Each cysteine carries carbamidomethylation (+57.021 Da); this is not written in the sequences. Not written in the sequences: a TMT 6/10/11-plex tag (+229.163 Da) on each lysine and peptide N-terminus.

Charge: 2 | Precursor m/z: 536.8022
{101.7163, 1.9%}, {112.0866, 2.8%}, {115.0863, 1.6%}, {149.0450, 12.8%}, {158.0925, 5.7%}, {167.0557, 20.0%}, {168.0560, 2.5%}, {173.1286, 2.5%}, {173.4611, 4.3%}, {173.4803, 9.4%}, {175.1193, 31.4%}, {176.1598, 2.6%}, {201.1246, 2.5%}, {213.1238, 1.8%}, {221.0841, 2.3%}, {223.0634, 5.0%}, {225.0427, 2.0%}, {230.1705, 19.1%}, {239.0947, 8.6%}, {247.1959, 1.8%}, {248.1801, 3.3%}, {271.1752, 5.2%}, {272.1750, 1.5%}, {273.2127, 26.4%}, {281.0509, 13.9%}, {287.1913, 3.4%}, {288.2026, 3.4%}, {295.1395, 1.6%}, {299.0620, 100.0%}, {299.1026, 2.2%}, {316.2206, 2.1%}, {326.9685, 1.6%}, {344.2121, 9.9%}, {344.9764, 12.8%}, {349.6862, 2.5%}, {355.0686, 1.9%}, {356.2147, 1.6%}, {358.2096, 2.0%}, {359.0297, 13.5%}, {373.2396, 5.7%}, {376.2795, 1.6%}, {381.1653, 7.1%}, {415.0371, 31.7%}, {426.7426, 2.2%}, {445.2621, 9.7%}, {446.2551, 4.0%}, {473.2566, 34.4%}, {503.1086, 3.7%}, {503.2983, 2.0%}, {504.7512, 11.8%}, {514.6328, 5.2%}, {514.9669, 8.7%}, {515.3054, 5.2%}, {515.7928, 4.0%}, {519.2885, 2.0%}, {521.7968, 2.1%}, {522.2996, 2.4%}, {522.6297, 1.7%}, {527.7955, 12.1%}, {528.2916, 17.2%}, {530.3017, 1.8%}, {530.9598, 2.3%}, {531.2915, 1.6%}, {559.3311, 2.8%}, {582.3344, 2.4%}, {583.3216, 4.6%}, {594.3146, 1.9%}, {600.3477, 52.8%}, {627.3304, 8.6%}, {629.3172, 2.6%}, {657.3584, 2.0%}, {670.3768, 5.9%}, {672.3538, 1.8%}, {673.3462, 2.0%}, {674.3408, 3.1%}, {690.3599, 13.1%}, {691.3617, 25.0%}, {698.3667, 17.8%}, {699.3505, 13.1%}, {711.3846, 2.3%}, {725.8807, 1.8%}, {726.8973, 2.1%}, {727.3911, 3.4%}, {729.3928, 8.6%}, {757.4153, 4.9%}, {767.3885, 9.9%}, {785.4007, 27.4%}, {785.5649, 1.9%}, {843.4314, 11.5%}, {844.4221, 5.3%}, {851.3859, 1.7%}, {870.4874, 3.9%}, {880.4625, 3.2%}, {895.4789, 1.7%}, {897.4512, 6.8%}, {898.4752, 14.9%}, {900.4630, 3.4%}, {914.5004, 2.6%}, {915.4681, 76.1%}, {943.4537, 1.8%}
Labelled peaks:
175.1193 → y1 +R
288.2026 → y2 +L
503.2983 → y5 +GAS
600.3477 → y6 +P
729.3928 → y7 +E
344.2121 → b1 +N
473.2566 → b2 +E
627.3304 → b4 +PG
698.3667 → b5 +A
785.4007 → b6 +S
898.4752 → b7 +L
158.0925 → y1-NH3
271.1752 → y2-NH3
358.2096 → y3-NH3
582.3344 → y6-H2O
583.3216 → y6-NH3
711.3846 → y7-H2O
767.3885 → b6-H2O
880.4625 → b7-H2O
316.2206 → a1
445.2621 → a2
670.3768 → a5
870.4874 → a7
527.7955 → precursor-H2O 2+
528.2916 → precursor-NH3 2+
112.0866 → Imm-R-NH3
230.1705 → cleaved tag
Leading candidate: NEPGASLR
Certainty: 0.99
Chemical formula: C42[13C]4H78N13[15N]O15 | Explained intensity: 36% | Protein: VASt domain-containing protein (CHLRE_17g730650v5, A0A2K3CQX9) | Residues: 81-88

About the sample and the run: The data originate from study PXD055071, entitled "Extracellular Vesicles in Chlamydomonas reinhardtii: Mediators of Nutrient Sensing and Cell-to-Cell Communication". The sample was prepared from Chlamydomonas reinhardtii. Sample details: material: extracellular vesicles from culture medium. The digest was prepared with trypsin. The instrument in this experiment was Orbitrap Fusion; ions were fragmented by HCD.